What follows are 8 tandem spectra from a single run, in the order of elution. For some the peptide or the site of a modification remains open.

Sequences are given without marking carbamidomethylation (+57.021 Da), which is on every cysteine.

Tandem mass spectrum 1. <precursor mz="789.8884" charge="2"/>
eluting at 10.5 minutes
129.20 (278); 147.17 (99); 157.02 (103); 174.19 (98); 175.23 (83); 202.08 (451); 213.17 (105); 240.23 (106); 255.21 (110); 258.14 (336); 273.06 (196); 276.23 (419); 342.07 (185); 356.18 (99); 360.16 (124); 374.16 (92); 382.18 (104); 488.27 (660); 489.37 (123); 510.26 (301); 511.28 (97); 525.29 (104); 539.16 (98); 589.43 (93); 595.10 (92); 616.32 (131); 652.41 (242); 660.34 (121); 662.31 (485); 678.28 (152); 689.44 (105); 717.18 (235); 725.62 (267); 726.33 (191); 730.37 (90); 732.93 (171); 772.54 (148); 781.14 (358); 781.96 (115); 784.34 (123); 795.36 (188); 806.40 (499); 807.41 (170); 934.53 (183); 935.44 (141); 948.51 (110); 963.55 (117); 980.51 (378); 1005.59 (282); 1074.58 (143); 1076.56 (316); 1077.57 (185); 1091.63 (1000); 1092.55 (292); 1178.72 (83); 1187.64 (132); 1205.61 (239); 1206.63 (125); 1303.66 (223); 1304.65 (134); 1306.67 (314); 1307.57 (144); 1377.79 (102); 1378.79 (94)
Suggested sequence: none found
Neutral mass: 1577.762 Da

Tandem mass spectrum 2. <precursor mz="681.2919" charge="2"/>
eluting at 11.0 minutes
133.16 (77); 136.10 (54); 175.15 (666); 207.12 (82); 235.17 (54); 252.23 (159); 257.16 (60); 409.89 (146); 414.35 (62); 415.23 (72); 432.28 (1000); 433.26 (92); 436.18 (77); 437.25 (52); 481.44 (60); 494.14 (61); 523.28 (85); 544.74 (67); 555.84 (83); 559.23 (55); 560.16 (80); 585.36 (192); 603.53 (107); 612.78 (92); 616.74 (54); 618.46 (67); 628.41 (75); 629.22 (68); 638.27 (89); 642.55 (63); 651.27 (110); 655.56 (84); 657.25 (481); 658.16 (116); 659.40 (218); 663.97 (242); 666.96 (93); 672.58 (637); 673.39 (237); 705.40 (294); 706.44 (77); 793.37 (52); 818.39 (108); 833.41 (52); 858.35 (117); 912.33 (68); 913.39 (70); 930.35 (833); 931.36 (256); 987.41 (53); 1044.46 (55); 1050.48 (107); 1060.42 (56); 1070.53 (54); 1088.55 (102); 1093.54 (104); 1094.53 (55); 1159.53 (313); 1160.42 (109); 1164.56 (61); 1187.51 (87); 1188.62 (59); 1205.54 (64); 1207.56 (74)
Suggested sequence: HNGPNDASDGTVR with a sodium ion in place of a proton (+21.982 Da) (unlocalised), very likely
Organism: Homo sapiens | Neutral mass: 1360.569 Da
Marked peaks:
y1+	175.15
y4+	432.28
y7+	705.40
y11++	555.84
y12++	612.78
b2+	252.23
b6+	657.25
b9+	930.35
b10+	987.41
b11+	1088.55
b11++	544.74
b12+	1187.51
y2-NH3+	257.16
y4-H2O+	414.35
y4-NH3+	415.23
y11-NH3+	1093.54
y12-NH3+	1207.56
b2-NH3+	235.17
b9-H2O+	912.33
b9-NH3+	913.39
b11-H2O+	1070.53
a11+	1060.42
a12+	1159.53
p-H2O++	672.58
y4+ iso1	433.26
b6+ iso1	658.16
y7+ iso1	706.44
b9+ iso1	931.36
y11-NH3+ iso1	1094.53
b12+ iso1	1188.62

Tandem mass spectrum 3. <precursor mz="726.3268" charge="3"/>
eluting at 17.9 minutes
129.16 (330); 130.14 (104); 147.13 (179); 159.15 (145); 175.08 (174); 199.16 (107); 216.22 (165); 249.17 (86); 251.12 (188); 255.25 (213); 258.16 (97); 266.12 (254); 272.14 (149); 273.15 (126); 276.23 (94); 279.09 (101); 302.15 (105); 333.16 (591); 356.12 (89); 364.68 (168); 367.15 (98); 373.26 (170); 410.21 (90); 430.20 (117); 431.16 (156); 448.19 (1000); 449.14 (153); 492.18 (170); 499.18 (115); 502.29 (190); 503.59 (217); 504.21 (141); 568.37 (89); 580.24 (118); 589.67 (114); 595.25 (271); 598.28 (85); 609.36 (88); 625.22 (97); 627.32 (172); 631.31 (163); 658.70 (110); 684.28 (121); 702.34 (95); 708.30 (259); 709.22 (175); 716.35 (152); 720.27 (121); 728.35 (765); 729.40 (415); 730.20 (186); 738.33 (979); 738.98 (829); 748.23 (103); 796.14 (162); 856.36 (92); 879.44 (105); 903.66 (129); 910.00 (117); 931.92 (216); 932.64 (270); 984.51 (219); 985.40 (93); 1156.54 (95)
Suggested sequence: VSQGSKDPAEGDGAQPEETPR + a sodium ion in place of a proton (+21.982 Da) (site open), very likely
Organism: Homo sapiens | Neutral mass: 2175.959 Da
Marked peaks:
y1+	175.08
y2+	272.14
y3+	373.26
y4+	502.29
y5+	631.31
y6+	728.35
y6++	364.68
y7+	856.36
y9+	984.51
y11+	1156.54
y14++	738.33
y15++	796.14
y17++	903.66
y18++	931.92
b7+	702.34
b15-H2O++	716.35
a2+	159.15
y6+ iso1	729.40
y9+ iso1	985.40

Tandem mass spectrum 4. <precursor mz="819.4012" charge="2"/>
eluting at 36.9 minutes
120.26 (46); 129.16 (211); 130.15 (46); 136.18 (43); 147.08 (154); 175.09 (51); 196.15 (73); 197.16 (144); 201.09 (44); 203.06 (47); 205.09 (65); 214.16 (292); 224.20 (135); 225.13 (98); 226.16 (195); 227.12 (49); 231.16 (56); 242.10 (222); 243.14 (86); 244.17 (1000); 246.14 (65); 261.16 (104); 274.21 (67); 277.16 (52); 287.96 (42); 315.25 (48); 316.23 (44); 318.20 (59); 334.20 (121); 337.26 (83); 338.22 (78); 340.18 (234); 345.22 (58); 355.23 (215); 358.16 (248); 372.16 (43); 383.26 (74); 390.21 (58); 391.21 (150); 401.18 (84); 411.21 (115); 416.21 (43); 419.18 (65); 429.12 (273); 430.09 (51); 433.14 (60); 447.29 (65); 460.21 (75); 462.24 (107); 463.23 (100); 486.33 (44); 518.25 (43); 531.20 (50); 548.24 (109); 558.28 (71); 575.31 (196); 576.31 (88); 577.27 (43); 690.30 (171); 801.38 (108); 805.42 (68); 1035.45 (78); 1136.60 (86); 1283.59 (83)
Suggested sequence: QLIFTTEDN[+0.9840]GKENK, near certain
Intensity explained: 45% | Organism: Homo sapiens | Neutral mass: 1636.788 Da | Order not fixed by the main ion series: Q1-L2, T5-D8
Marked peaks:
y1+	147.08
y2+	261.16
y3+	390.21
y4+	518.25
y5+	575.31
y6+	690.30
y10+	1136.60
y11+	1283.59
b2+	242.10
b3+	355.23
y1-H2O+	129.16
y2-NH3+	244.17
y3-H2O+	372.16
y5-NH3+	558.28
b2-H2O+	224.20
b3-H2O+	337.26
a2+	214.16
y5+ iso1	576.31

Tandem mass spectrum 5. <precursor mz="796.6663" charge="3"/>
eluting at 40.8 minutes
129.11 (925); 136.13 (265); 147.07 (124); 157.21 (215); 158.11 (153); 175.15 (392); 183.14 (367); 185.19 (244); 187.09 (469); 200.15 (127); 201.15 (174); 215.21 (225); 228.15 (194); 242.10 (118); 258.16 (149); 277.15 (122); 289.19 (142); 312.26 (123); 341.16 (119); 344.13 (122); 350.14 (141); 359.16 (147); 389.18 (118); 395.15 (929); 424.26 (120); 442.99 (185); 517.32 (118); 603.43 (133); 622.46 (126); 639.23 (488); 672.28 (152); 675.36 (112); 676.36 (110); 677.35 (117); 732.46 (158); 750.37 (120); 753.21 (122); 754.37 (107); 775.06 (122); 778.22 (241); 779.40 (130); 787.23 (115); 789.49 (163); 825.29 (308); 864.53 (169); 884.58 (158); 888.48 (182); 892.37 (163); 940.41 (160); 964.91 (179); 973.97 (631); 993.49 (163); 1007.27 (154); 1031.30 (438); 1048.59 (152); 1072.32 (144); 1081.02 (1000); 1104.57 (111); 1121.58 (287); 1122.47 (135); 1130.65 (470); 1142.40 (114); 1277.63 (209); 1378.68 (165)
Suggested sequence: KVVDYSQFQESDDADEDYGR with a sodium ion in place of a proton (+21.982 Da) (unlocalised), very likely
Organism: Homo sapiens | Neutral mass: 2386.977 Da
Marked peaks:
y1+	175.15
y3+	395.15
y5+	639.23
y7+	825.29
y8+	940.41
y10+	1142.40
y15++	892.37
y16++	973.97
y17++	1031.30
y18++	1081.02
y19++	1130.65
b2+	228.15
y16-H2O++	964.91
y19-H2O++	1121.58
b4-H2O+	424.26
b6-NH3+	675.36
a2+	200.15
imm Y	136.13

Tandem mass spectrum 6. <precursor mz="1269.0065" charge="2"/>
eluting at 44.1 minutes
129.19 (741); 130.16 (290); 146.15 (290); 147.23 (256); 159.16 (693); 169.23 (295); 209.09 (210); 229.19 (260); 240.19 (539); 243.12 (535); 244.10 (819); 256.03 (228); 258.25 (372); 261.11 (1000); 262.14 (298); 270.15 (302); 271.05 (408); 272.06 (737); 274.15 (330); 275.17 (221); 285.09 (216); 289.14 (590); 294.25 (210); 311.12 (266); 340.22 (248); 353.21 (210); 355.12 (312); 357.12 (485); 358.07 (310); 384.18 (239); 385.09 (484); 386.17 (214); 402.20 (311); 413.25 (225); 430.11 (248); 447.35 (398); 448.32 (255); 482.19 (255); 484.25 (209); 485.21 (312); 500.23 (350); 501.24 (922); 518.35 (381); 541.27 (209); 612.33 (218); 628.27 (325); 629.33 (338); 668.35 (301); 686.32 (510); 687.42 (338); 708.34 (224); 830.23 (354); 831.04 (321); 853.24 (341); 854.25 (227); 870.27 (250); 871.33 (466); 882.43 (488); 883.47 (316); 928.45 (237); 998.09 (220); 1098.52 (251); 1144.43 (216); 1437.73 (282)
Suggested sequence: QCLEDSDAGASNEYDSSPAAWNK with a sodium ion in place of a proton (+21.982 Da); the site is not settled, toss-up
Neutral mass: 2535.998 Da
Marked peaks:
y3+	447.35
y4+	518.35
y6+	686.32
b2+	289.14
b3+	402.20
b5+	668.35
b7+	870.27
y1-H2O+	129.19
y2-H2O+	243.12
y3-NH3+	430.11
y4-H2O+	500.23
b2-H2O+	271.05
b2-NH3+	272.06
b3-H2O+	384.18
b7-NH3+	853.24
y2+ or a2+	261.11
imm W	159.16
b7-NH3+ iso1	854.25

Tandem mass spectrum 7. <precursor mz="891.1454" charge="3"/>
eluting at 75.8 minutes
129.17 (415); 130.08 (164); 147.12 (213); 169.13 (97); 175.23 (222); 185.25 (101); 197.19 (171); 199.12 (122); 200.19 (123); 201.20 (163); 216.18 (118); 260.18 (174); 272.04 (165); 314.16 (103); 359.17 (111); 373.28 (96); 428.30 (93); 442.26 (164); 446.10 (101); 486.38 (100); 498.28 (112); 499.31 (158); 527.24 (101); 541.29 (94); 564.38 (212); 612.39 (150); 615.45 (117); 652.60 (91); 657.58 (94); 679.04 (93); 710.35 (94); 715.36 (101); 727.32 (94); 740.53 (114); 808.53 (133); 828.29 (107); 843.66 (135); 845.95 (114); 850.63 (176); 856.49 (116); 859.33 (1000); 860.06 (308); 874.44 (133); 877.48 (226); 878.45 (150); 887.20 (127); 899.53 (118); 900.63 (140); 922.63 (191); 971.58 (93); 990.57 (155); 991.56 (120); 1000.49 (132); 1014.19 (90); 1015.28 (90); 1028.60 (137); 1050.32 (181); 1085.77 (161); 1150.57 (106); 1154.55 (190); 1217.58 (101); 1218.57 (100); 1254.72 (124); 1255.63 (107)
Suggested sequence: SKDDQVTVIGAGVTLHEALAAAELLK with a sodium ion in place of a proton (+21.982 Da); the site is not settled, very likely
Organism: Homo sapiens | Neutral mass: 2670.414 Da
Marked peaks:
y1+	147.12
y2+	260.18
y3+	373.28
y7+	715.36
y9+	899.53
y17++	843.66
y20++	1000.49
b2+	216.18
b4+	446.10
b17++	887.20
b18++	922.63
b22++	1085.77
b23++	1150.57
y1-H2O+	129.17
b2-NH3+	199.12
b3-NH3+	314.16
b12-NH3+	1154.55

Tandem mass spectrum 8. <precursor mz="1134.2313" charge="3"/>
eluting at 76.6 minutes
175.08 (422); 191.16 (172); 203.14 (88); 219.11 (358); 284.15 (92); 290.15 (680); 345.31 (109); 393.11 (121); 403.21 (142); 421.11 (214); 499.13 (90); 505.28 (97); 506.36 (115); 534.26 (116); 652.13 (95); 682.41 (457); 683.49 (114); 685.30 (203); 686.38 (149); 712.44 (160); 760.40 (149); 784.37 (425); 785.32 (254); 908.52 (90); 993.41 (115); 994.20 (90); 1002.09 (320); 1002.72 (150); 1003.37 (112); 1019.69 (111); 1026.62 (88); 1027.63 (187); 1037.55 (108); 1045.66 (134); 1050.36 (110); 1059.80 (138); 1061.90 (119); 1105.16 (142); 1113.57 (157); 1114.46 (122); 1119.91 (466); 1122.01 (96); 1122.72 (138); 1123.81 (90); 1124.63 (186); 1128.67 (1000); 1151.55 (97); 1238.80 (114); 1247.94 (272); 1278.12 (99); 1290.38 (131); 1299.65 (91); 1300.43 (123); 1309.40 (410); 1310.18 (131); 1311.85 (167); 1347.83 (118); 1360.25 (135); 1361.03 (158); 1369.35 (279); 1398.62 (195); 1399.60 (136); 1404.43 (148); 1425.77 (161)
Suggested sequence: AFAMIIDKLEEDINSSMTNSTAASRPPVTLR and a sodium ion in place of a proton (+21.982 Da), position not fixed by the fragments, toss-up
Neutral mass: 3399.672 Da
Marked peaks:
y1+	175.08
y6+	682.41
y19++	1002.09
y20++	1059.80
y24++	1309.40
b2+	219.11
b3+	290.15
b4+	421.11
b5+	534.26
b7+	784.37
b12+	1398.62
b23++	1238.80
b25++	1360.25
y8-NH3+	908.52
b4-H2O+	403.21
a2+	191.16
y6+ iso1	683.49
b7+ iso1	785.32
b12+ iso1	1399.60

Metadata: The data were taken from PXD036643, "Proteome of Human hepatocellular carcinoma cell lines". Sample origin: Homo sapiens. Proteomic profiling of nine commonly used hepatocellular carcinoma cell lines, with each cell line's digest fractionated by high-pH reversed-phase chromatography into six fractions and analysed by data-dependent LC-MS/MS. The aim is a proteome overview of the cell lines and a spectral library for DIA quantification. The runs here are the six fractions of one replicate of the HCCLM3 cell line. Sample details: run type: fraction series; strain: HCCLM3; material: cultured cells; health: hepatocellular carcinoma; medium: DMEM with 10% fetal bovine serum; extract: whole-cell lysate tryptic peptides, high-pH reversed-phase fractionated; fraction: 1. The proteins underwent trypsin digestion. Instrument = Q Exactive HF; fragmentation = HCD. Expect fragment mass errors of up to 0.5 m/z.